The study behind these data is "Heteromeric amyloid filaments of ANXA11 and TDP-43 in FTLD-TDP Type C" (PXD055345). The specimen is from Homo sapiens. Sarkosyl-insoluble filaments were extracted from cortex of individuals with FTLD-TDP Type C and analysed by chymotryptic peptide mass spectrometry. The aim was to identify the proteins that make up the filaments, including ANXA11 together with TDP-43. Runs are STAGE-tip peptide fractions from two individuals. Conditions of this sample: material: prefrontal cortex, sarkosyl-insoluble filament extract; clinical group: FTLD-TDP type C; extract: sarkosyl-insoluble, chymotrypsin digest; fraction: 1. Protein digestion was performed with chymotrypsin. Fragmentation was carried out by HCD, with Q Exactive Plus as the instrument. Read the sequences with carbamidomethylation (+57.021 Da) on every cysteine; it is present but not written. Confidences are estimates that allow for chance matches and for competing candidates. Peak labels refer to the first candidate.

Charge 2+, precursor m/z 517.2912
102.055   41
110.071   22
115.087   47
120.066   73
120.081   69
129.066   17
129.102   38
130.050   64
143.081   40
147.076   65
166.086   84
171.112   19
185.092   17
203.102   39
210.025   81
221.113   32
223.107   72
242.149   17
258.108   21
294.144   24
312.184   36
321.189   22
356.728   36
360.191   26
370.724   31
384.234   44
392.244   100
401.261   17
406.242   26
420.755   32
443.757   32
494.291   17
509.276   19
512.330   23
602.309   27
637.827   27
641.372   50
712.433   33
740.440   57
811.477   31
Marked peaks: 166.086 is y1 +F; 223.107 is y2 +G; 294.144 is y3 +A; 384.234 is b3 +RVQ; 512.330 is b4 +K; 641.372 is b5 +E; 321.189 is b5(2+); 740.440 is b6 +V; 370.724 is b6(2+); 811.477 is b7 +A; 406.242 is b7(2+); 312.184 is b5-18(2+); 102.055 is immonium E; 120.081 is immonium F
Shortlist: {"RVQKEVAGF": "99%"}
Formula: C46H76N14O13; Calculated mass: 1032.5716 Da; Bond coverage: 6 of 8; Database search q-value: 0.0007; Protein match: Lambda-crystallin homolog (CRYL1, Q9Y2S2); Location: 185-193; Species: Homo sapiens; Neutral mass: 1032.568 Da; Cleavage: one end was not made by the enzyme